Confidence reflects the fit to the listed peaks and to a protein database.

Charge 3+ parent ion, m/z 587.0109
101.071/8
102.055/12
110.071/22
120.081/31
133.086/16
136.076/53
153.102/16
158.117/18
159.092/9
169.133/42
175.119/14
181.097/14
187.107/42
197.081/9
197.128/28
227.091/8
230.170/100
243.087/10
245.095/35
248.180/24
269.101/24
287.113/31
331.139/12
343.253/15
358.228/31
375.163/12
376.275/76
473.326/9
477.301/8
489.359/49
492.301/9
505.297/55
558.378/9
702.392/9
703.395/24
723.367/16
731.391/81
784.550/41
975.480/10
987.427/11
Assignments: [(101.071, "imm Q"), (102.055, "imm E"), (120.081, "imm F"), (230.170, "tag ion"), (358.228, "b1"), (376.275, "y1"), (477.301, "a2"), (489.359, "y2"), (505.297, "b2"), (703.395, "a4"), (731.391, "b4"), (784.550, "y5"), (975.480, "b6")]
ID: [+229.1629]-QFPEPM[+15.9949]PVVLK[+229.1629]
Estimated probability: 95%
Modifications: a TMT 6/10/11-plex tag on the N-terminus, oxidation on M6 and a TMT 6/10/11-plex tag on K11
Chemical formula: C77[13C]8H137N15[15N]2O20S
Precursor error: -2.7 ppm
Share of listed intensity explained: 50%
Species: Equus caballus
Order taken from the database: P3-E4, P5-M6, P7-V9

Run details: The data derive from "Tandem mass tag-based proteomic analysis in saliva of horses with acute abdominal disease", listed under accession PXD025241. This one is from Equus caballus. Sample conditions: material: saliva; mixed conditions: acute abdominal disease and healthy horses with pooled internal standard. Proteolysis: trypsin. Acquisition instrument: Q Exactive Plus.